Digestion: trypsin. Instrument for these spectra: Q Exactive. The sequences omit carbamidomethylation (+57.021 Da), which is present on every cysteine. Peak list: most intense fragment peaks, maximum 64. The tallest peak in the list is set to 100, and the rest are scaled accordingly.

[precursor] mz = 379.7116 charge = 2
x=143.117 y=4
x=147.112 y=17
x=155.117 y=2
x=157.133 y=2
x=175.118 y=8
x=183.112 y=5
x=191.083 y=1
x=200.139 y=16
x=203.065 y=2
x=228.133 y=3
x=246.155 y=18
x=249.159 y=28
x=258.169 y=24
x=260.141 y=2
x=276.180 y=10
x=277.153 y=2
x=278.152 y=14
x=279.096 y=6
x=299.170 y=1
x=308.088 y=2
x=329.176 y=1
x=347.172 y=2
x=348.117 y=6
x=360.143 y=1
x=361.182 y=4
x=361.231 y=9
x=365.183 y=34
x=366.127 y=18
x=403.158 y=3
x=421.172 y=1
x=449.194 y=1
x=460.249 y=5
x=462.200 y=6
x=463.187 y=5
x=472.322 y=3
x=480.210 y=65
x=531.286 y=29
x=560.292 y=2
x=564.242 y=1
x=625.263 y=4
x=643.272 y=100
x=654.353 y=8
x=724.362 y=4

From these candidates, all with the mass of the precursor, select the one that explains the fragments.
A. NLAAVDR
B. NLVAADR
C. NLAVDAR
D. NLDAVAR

(C)
The b and y ions that match come to 5 for A, 4 for B, 7 for C and 4 for D.

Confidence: 98%
Explained peaks:
175.118: y1
200.139: a2
228.133: b2
246.155: y2
299.170: b3
361.182: y3
460.249: y4
531.286: y5